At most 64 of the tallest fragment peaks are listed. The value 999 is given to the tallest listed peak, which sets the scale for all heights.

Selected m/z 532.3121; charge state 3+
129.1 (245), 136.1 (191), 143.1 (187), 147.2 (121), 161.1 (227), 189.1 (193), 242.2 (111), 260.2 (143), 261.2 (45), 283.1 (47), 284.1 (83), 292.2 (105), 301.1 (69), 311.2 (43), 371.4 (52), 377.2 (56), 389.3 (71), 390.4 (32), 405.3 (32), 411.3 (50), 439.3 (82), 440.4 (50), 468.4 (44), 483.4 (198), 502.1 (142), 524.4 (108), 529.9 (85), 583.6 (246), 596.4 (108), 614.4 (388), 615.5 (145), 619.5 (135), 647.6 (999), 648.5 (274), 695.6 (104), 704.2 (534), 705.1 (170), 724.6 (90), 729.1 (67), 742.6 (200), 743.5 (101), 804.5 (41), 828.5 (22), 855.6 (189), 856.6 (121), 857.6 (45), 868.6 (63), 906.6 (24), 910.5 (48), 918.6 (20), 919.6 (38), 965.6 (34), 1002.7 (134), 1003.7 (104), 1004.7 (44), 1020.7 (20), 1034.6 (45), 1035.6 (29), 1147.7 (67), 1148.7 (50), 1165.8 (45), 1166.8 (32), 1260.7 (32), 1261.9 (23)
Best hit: STIGAYFLKPKELK
Posterior probability: 99%
Molecular formula: C76H123N17O20 | Precursor mass error: +0.9 ppm | Observed mass: 1593.914 Da | Order taken from the database: S1-T2, G4-A5, P10-K11
Peak annotations:
129.1 245 y1-H2O
136.1 191 imm. Y
143.1 187 ?
147.2 121 y1
161.1 227 a2
189.1 193 b2
242.2 111 y2-H2O
260.2 143 y2
261.2 45 ?
283.1 47 ?
284.1 83 b3-H2O
292.2 105 ?
301.1 69 ?
311.2 43 ?
371.4 52 ?
377.2 56 ?
389.3 71 y3
390.4 32 ?
405.3 32 ?
411.3 50 ?
439.3 82 ?
440.4 50 ?
468.4 44 ?
483.4 198 ?
502.1 142 y8 2+
524.4 108 ?
529.9 85 ?
583.6 246 y9 2+
596.4 108 y5-H2O
614.4 388 y5
615.5 145 y5 iso1
619.5 135 ?
647.6 999 y11 2+
648.5 274 ?
695.6 104 ?
704.2 534 y12 2+
705.1 170 ?
724.6 90 y6-H2O
729.1 67 ?
742.6 200 y6
743.5 101 y6 iso1
804.5 41 ?
828.5 22 ?
855.6 189 y7
856.6 121 y7 iso1
857.6 45 ?
868.6 63 ?
906.6 24 ?
910.5 48 ?
918.6 20 ?
919.6 38 ?
965.6 34 ?
1002.7 134 y8
1003.7 104 y8 iso1
1004.7 44 ?
1020.7 20 ?
1034.6 45 ?
1035.6 29 ?
1147.7 67 y9-H2O
1148.7 50 ?
1165.8 45 y9
1166.8 32 y9 iso1
1260.7 32 ?
1261.9 23 ?

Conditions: The sample material stems from Homo sapiens. Recorded for this sample: strain: HEK293T; material: cells; extract: GFP-Trap immunoprecipitate, on-bead tryptic digest. Proteins were cut into peptides with trypsin. Acquisition: HCD on Orbitrap Fusion. Fragment tolerance: 0.5 m/z.